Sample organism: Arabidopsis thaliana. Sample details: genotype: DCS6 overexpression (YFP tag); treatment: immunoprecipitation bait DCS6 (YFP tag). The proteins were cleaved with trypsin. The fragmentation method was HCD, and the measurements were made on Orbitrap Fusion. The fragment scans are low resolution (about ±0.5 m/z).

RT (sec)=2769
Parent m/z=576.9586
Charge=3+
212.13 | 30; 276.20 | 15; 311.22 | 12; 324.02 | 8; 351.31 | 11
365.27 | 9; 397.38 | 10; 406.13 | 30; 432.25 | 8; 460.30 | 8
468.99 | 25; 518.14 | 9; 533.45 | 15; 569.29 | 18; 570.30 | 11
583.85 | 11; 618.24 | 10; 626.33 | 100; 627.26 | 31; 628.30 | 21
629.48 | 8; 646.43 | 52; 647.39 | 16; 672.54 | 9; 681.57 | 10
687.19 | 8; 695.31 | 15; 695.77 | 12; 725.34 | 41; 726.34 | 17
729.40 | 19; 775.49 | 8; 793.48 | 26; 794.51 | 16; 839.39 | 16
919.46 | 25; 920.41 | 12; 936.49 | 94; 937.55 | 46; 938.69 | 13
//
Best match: FKGVTLM(+15.99)PNVGYGSDK
Estimated confidence: high, 99%
Other contenders: nothing close
Mods: oxidation on M7; Calculated monoisotopic mass: 1727.8553 Da; Precursor mass error: -0.7 ppm; Neutral mass: 1727.854 Da; Residues whose order the peaks leave open: F1-K2, G3-V4, T5-L6, G13-K16
Explained peaks:
406.13  y4
569.29  y5
626.33  y6
725.34  y7
839.39  y8
936.49  y9
468.99  y9++
276.20  b2
432.25  b4
646.43  b6
324.02  b6++
793.48  b7
397.38  b7++
919.46  y9-NH3
775.49  b7-H2O
533.45  b5 or y10-H2O++
627.26  y6 M+1
647.39  b6 M+1
726.34  y7 M+1
794.51  b7 M+1
920.41  y9-NH3 M+1
937.55  y9 M+1